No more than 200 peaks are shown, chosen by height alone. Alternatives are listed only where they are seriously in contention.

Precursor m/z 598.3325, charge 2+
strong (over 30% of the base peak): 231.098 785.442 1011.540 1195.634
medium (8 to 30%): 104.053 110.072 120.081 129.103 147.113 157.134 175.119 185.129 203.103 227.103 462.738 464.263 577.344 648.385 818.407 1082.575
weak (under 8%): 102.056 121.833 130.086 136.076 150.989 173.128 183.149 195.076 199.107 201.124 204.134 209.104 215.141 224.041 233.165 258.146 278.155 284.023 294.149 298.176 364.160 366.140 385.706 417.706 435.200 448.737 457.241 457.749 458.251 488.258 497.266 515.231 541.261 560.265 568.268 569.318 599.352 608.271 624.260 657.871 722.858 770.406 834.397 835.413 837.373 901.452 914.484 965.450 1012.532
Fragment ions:
- y1, 175.119
- y4, 464.263
- y5, 577.344
- y6, 648.385
- y7, 785.442
- y8, 914.484
- y8²⁺, 457.749
- y9, 1011.540
- y10, 1082.575
- b2, 185.129
- y8-H2O²⁺, 448.737
- y9-H2O²⁺, 497.266
- a2, 157.134
- internal-PE-CO, 199.107
- internal-HA, 209.104
- internal-PE, 227.103
- internal-PEH, 364.160
- internal-APEH, 435.200
- imm E, 102.056
- imm H, 110.072
- imm F, 120.081
Leading candidate: IAPEHAIAFAR
Est. probability: 99%
Mods: none
Chemical formula: C55H86N16O14
Matched intensity: 56%
Bonds covered: 8 of 10
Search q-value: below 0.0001
Order taken from the database: A8-A10

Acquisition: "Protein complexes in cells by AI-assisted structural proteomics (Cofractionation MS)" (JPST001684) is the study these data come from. The sample is from Bacillus subtilis subsp. subtilis str. 168. Sample conditions: strain: 168. Digestion enzyme: trypsin. Instrument = Q Exactive.